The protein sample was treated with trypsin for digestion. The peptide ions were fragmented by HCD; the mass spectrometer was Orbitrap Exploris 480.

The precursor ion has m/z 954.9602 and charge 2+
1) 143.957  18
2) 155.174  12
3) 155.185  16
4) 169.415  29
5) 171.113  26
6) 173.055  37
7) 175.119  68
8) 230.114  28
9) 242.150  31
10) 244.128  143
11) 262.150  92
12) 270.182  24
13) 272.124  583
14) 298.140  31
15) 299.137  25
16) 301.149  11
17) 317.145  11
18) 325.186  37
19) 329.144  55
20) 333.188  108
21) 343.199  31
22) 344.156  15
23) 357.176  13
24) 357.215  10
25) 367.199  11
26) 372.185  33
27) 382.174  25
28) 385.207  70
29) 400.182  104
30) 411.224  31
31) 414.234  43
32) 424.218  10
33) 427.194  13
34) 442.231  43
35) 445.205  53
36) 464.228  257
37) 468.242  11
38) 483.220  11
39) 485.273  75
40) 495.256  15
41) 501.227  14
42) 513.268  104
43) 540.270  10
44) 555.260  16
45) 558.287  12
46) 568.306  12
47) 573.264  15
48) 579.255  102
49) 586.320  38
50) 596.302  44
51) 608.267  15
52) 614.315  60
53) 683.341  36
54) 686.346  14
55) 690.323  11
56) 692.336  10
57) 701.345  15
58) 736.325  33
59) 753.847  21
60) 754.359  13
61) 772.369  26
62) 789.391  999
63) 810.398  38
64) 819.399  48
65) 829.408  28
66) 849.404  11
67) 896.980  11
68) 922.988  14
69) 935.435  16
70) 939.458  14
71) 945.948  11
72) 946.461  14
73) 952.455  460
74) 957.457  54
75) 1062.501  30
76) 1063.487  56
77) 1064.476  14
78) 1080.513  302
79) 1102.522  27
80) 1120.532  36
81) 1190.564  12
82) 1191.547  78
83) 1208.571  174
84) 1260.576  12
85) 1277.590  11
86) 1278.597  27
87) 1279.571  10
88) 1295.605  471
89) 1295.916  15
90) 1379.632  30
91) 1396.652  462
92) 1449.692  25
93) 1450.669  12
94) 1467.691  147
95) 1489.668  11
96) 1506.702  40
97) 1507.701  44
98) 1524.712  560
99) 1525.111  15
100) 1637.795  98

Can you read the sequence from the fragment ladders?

Since the precursor at m/z 954.9602 has charge 2+, its neutral mass is 1907.906 Da.

y series, C-terminal end first, starting from the mass of water plus a proton (19.018):
y1 175.119: +156.101 = R
y2 262.150: +87.031 = S
y3 333.188: +71.038 = A
y4 464.228: +131.040 = M
y5 579.255: +115.027 = D
y6 692.336: +113.081 = L/I
y7 789.391: +97.055 = P
y8 952.455: +163.064 = Y
y9 1080.513: +128.058 = Q
y10 1208.571: +128.058 = Q
y11 1295.605: +87.034 = S
y12 1396.652: +101.047 = T
y13 1467.691: +71.039 = A
y14 1524.712: +57.021 = G
y15 1637.795: +113.083 = L/I
Subtract the last y ion from the whole peptide (MH+): 271.12 = a gap (could be D + R, in either order)

The b ladder begins at 1.007 (a proton) and is read from the N-terminus:
b2 173.055: +172.048 = a gap (could be D + G, in either order)
b3 272.124: +99.069 = V
b4 385.207: +113.083 = L/I
b5 442.231: +57.024 = G
b6 513.268: +71.037 = A
b7 614.315: +101.047 = T
b8 701.345: +87.030 = S
b9 829.408: +128.063 = Q
b10 957.457: +128.049 = Q
b11 1120.532: +163.075 = Y

Together the steps give <gap 172.048>VLGATSQQYPLDMASR, with each open stretch written as its mass. Any L could be I.

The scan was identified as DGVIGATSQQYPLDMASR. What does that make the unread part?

Gap 172.048 -> DG (172.048)
The whole peptide comes to 1907.905 Da, against 1907.906 measured.

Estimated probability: 99%
Fragment ions:
- 171.113: int(IG)
- 173.055: b2
- 175.119: y1
- 230.114: int(GAT)
- 242.150: int(IGA)
- 244.128: a3
- 262.150: y2
- 270.182: int(GVI)
- 272.124: b3
- 299.137: int(TSQ-H2O)
- 317.145: int(TSQ)
- 333.188: y3
- 343.199: int(IGAT)
- 344.156: int(SQQ)
- 357.215: a4
- 367.199: b4-H2O
- 385.207: b4
- 414.234: a5
- 424.218: b5-H2O
- 442.231: b5
- 445.205: int(TSQQ)
- 464.228: y4
- 485.273: a6
- 495.256: b6-H2O
- 513.268: b6
- 579.255: y5
- 586.320: a7
- 596.302: b7-H2O
- 614.315: b7
- 683.341: b8-H2O
- 692.336: y6
- 701.345: b8
- 753.847: y14-H2O++
- 772.369: y7-NH3
- 789.391: y7
- 810.398: y15-H2O++
- 819.399: y15++
- 829.408: b9
- 935.435: y8-NH3
- 939.458: b10-H2O
- 945.948: p-H2O++
- 952.455: y8
- 957.457: b10
- 1062.501: y9-H2O
- 1063.487: y9-NH3
- 1080.513: y9
- 1102.522: b11-H2O
- 1120.532: b11
- 1190.564: y10-H2O
- 1191.547: y10-NH3
- 1208.571: y10
- 1277.590: y11-H2O
- 1295.605: y11
- 1379.632: y12-NH3
- 1396.652: y12
- 1450.669: y13-NH3
- 1467.691: y13
- 1506.702: y14-H2O
- 1507.701: y14-H2O iso1
- 1524.712: y14
- 1637.795: y15